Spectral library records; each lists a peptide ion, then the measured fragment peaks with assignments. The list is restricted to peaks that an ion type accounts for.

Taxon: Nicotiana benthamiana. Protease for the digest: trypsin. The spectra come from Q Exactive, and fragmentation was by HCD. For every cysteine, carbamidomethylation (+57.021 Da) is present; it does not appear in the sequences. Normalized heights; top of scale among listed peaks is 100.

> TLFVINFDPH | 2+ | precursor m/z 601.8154
(156.077, 39) <y(1)>
(187.144, 99) <a(2)>
(197.129, 17) <b(2)-H2O>
(215.139, 67) <b(2)>
(235.119, 39) <y(2)-H2O>
(253.129, 100) <y(2)>
(362.206, 28) <b(3)>
(515.226, 11) <y(4)>
(629.267, 24) <y(5)>
(742.350, 35) <y(6)>
(841.419, 13) <y(7)>
(988.482, 22) <y(8)>
Assignment confidence: confident

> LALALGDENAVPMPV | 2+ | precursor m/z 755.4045
(185.128, 3) <b(2)>
(197.128, 3) <y(2)-H2O>
(215.138, 100) <y(2)>
(298.212, 4) <b(3)>
(369.248, 4) <b(4)>
(443.233, 5) <y(4)>
(897.464, 3) <b(9)>
(951.475, 3) <b(10)-NH3>
(968.505, 11) <b(10)>
(1067.567, 3) <b(11)>
Assignment confidence: confident